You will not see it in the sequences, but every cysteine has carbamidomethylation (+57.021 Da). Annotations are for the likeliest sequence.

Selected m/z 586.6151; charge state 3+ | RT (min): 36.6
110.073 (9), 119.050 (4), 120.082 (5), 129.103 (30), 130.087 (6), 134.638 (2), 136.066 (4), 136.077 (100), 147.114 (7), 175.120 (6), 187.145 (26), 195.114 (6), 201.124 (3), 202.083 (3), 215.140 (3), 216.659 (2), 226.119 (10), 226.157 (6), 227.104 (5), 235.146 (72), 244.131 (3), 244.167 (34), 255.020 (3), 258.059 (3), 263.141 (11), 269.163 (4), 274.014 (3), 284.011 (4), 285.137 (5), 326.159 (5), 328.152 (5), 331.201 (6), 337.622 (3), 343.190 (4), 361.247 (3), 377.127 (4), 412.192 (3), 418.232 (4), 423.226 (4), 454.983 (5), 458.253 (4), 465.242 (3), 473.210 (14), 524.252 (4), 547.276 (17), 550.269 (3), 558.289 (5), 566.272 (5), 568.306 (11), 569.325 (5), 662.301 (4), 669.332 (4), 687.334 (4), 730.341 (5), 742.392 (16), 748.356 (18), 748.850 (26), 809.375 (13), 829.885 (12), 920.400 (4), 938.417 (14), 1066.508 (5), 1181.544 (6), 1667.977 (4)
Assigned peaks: 147.114 -> y1 +K, 244.167 -> y2 +P, 331.201 -> y3 +S, 418.232 -> y4 +S, 547.276 -> y5 +E, 662.301 -> y6 +D, 809.375 -> y7 +F, 938.417 -> y8 +E, 1066.508 -> y9 +K, 1181.544 -> y10 +D, 748.356 -> y14++, 829.885 -> y15++ +Y, 263.141 -> b2 +VY, 129.103 -> y1-H2O, 130.087 -> y1-NH3, 226.157 -> y2-H2O, 920.400 -> y8-H2O, 235.146 -> a2, 201.124 -> SL internal, 202.083 -> GGS internal, 244.131 -> DK internal, 120.082 -> imm F, 136.077 -> imm Y
Proposed sequence: VYGGSLDKEFDESSPK - 99%
Modifications: none
Precursor error: +4.5 ppm
Share of listed intensity explained: 61%
Bonds covered: 12 of 15
Observed mass: 1756.823 Da
Order not shown by the fragments: G3-L6

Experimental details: The sample originates from Homo sapiens. Fragmentation by HCD.